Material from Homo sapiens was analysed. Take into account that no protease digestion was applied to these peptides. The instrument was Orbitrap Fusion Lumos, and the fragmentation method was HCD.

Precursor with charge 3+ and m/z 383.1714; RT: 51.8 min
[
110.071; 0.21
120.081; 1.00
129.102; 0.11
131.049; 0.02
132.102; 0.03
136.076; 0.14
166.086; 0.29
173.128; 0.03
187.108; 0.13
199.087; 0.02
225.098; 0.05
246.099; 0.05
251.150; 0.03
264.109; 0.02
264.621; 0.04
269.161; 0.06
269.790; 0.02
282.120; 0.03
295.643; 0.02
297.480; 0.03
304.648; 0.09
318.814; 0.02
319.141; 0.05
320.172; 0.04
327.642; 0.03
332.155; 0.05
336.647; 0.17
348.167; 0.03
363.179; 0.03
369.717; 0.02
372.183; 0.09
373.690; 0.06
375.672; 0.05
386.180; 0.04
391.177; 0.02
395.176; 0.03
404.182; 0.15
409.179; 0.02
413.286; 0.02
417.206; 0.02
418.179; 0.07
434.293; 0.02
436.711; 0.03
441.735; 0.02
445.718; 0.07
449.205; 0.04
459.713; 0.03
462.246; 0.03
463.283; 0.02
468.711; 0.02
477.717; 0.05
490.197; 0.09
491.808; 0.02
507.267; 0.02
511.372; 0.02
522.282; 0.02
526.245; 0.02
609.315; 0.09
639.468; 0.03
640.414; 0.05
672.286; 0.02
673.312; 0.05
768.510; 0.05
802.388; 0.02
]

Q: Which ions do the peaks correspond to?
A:
166.086  y1
282.120  b3
672.286  b6
336.647  b6^2
418.179  b7^2
802.388  y6-64
264.109  b3-18
327.642  b6-18^2
225.098  SH internal
320.172  RY internal
391.177  SM(+15.99)R internal
110.071  imm(H)
120.081  imm(F)
136.076  imm(Y)

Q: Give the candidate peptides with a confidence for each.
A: {"GSHSM(+15.99)RYFF": "99%"}

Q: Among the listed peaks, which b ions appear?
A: b3, b6 and b7.

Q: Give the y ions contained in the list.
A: y1.